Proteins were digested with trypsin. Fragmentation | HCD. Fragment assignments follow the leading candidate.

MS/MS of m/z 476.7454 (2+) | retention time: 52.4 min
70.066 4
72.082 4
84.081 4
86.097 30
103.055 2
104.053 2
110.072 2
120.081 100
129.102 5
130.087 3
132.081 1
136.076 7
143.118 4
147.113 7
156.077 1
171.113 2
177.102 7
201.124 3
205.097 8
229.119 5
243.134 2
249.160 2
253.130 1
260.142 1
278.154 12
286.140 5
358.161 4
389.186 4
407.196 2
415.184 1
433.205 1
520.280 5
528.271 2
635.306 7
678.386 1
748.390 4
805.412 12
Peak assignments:
84.081 → imm K-NH3
86.097 → imm L/I
104.053 → imm M
120.081 → imm F
129.102 → y1-H2O
130.087 → y1-NH3
143.118 → internal GL-CO
147.113 → y1
171.113 → internal GL
177.102 → a2
201.124 → internal LD-CO
205.097 → b2
229.119 → internal LD
243.134 → internal LE
260.142 → y2-H2O
278.154 → y2
286.140 → internal GLD
358.161 → internal DLE
389.186 → y3-H2O
407.196 → y3
433.205 → b4
520.280 → y4
635.306 → y5
748.390 → y6
805.412 → y7
Possible sequences:
1) FGLDLEMK (confidence 0.99)
Modified residues: none | Chemical formula: C43H69N9O13S | Mass error: +2.8 ppm | Bonds covered: 7 of 7 | Observed mass: 951.476 Da